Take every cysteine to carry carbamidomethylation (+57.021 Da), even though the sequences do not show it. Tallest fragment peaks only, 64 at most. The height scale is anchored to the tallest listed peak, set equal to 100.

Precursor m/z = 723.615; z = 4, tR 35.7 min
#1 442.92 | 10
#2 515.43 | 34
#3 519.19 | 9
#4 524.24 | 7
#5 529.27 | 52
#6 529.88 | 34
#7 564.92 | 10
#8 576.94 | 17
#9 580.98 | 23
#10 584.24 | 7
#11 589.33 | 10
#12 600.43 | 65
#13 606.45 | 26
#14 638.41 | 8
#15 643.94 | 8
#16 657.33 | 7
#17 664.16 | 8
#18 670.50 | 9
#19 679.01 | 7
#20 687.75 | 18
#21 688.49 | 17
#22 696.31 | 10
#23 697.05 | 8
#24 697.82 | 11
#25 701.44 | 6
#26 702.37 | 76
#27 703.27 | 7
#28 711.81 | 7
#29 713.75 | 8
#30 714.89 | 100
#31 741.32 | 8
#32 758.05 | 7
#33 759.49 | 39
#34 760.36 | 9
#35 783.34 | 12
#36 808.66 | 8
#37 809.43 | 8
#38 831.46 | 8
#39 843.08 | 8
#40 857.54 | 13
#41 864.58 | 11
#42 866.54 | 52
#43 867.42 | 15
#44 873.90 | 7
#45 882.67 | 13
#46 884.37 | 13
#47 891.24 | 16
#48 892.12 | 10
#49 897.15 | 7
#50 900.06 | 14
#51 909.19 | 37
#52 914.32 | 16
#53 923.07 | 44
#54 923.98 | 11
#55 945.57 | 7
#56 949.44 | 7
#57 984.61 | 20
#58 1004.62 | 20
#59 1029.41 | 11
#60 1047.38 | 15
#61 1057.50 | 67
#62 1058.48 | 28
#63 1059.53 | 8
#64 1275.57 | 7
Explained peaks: 1057.50 y9, 529.27 y9²⁺, 866.54 y16²⁺, 923.07 y17²⁺, 759.49 y14²⁺, 909.19 b19-H2O²⁺, 1058.48 y9+i, 1004.62 y18²⁺, 687.75 b14²⁺, 1047.38 b11, 884.37 b10, 857.54 y16-H2O²⁺, 882.67 b18²⁺, 783.34 b9, 1029.41 b11-H2O, 564.92 y10²⁺, 589.33 y5, 831.46 y7, 643.94 y12²⁺, 584.24 b6, 1275.57 b13, 701.44 y6-NH3
Peptide call: AIAQAEAGATYIDVCAGTAPEIELESLK
Posterior probability: 0.90
Modifications: only the fixed ones | Intensity explained: 41% | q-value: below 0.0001 | Species: Eubacterium limosum

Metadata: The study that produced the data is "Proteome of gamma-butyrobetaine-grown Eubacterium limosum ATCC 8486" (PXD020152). Taxon: Eubacterium limosum. Experimental condition: strain: ATCC 8486; genome: CP019962.1; material: cells; treatment: gamma-butyrobetaine as growth substrate; dose: 50 mM; medium: defined anaerobic low salt medium. Peptides were generated by digestion with trypsin. Acquired on Orbitrap Fusion. The fragment scans are low resolution (about ±0.5 m/z).